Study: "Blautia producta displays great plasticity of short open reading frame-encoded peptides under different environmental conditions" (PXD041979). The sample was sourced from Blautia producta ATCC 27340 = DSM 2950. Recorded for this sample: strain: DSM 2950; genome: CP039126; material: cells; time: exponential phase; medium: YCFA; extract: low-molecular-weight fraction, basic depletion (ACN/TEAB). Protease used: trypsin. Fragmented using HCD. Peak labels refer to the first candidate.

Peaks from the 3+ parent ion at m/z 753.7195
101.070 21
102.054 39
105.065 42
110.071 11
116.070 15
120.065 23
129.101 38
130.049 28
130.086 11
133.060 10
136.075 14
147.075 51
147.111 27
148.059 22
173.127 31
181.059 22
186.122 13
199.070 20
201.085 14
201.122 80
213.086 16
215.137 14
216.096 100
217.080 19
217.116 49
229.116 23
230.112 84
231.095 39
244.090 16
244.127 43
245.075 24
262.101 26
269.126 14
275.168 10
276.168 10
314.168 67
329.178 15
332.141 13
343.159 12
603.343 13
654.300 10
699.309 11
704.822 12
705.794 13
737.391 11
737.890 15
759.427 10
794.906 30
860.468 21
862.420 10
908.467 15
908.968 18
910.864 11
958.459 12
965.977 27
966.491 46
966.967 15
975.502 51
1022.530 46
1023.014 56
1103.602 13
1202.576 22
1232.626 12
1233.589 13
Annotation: 147.111 y1; 275.168 y3; 603.343 y6; 860.468 y9; 975.502 y10; 1103.602 y11; 1232.626 y12; 737.391 y14(2+); 794.906 y15(2+); 908.467 y17(2+); 965.977 y18(2+); 1022.530 y19(2+); 216.096 b2; 329.178 b3; 129.101 y1-18; 130.086 y1-17; 201.122 y2-17; 199.070 b2-17; 654.300 b6-17; 343.159 internal LDN; 101.070 imm Q; 102.054 imm E; 737.890 y14(2+) iso1; 908.968 y17(2+) iso1
Proposed sequence: SQLDNIDIQEKDGTVTNLGAK
Assignment confidence: firm
Elemental formula: C94H159N27O37; Calculated monoisotopic mass: 2258.1390 Da; Matched intensity: 40%; Backbone bonds with an ion: 12 of 20; Organism: Blautia producta; Observed mass: 2258.137 Da; Order taken from the database: S1-Q2, N5-I6, I8-Q9, G13-V15, T16-L18, G19-A20